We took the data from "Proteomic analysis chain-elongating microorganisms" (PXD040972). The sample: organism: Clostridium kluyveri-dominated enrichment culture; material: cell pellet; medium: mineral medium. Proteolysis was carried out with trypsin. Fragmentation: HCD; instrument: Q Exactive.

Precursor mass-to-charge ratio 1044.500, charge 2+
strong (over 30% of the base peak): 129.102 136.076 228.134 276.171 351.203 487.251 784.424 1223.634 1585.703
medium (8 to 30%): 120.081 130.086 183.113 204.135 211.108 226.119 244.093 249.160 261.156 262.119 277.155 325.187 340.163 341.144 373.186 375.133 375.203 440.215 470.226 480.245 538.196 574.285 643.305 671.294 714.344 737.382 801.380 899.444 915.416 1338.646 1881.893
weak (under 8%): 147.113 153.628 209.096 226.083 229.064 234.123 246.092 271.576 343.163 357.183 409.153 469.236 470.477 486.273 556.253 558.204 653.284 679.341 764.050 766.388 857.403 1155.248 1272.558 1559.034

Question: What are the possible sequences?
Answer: {"INFKPSEDELNSAYEFGK": "99%"}

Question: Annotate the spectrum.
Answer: y1 = 147.11; y2 = 204.14; y3 = 351.20; y4 = 480.25; y5 = 643.31; y6 = 714.34; y7 = 801.38; y8 = 915.42; y14 = 1585.70; y15++ = 857.40; b2 = 228.13; b3 = 375.20; y1-H2O = 129.10; y1-NH3 = 130.09; b2-NH3 = 211.11; b4-NH3 = 486.27; int(PSEDE) = 558.20; imm F = 120.08; imm Y = 136.08

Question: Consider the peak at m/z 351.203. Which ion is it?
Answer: Peak at m/z 351.203, assigned y3: the last 3 residues (FGK), charge 1+.

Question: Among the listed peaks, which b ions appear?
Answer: b2 and b3.

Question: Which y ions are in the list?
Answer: y1, y2, y3, y4, y5, y6, y7, y8, y14 and y15.

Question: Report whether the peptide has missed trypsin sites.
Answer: The peptide contains none.